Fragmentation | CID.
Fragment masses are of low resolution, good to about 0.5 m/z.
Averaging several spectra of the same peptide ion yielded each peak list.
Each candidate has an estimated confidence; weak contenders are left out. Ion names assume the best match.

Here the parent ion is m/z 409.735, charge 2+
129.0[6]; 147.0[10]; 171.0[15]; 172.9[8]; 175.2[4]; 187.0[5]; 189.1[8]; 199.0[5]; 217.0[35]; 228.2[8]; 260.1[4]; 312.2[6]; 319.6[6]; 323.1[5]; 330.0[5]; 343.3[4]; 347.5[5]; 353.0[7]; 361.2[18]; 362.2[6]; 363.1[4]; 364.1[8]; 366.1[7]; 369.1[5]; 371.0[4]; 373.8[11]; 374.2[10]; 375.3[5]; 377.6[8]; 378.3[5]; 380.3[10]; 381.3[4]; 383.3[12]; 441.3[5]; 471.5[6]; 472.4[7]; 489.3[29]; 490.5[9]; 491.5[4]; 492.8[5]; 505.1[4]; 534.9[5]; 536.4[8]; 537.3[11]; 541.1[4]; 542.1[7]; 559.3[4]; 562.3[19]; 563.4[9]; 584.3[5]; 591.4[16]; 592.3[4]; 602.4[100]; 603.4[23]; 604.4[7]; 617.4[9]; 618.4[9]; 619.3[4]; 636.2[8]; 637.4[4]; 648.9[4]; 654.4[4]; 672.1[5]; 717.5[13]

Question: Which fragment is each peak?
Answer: 147.0: y1, 189.1: a2, 199.0: b2-18, 217.0: b2, 260.1: y2, 312.2: b3-18, 343.3: y3-18, 361.2: y3, 362.2: y3 iso1, 489.3: y4, 559.3: b5, 584.3: y5-18, 602.4: y5, 603.4: y5 iso1, 654.4: b6-18, 717.5: y6

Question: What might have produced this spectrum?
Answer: {"TDLQTLK": 0.99}

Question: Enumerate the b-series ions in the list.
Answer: b2 and b5.

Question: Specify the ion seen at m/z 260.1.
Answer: m/z 260.1 corresponds to y2, i.e. the last 2 residues (LK), charge 1+.